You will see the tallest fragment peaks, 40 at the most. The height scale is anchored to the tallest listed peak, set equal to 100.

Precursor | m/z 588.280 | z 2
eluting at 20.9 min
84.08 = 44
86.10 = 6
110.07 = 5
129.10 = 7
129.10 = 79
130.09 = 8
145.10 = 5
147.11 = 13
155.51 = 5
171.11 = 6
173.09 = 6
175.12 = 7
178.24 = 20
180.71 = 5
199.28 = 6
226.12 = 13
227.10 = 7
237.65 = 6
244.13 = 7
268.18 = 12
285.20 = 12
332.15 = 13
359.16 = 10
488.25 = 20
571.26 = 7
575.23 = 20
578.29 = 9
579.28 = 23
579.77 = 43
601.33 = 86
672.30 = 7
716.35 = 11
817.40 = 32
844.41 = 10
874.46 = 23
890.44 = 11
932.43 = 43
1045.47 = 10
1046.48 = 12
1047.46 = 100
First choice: KDDTDIRPSE
Match confidence: 99%
Close rivals: none in contention
PTMs: none
Formula: C47H78N14O21
Calculated monoisotopic mass: 1174.5466 Da
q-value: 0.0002
Interpreted peaks:
84.08: imm. K-NH3
86.10: imm. L/I
226.12: b2-H2O+
227.10: b2-NH3+
244.13: b2+
332.15: y3+
359.16: b3+
488.25: y4+
575.23: b5+
579.28: precursor-H2O++
579.77: precursor-NH3++
601.33: y5+
716.35: y6+
817.40: y7+
844.41: b7+
932.43: y8+
1047.46: y9+

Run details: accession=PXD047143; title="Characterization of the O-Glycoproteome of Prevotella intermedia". Material from Prevotella intermedia ATCC 25611 = DSM 20706 was analysed. Experimental condition: strain: ATCC 25611. The digestion used trypsin. Note that the instrument was Orbitrap Fusion Lumos.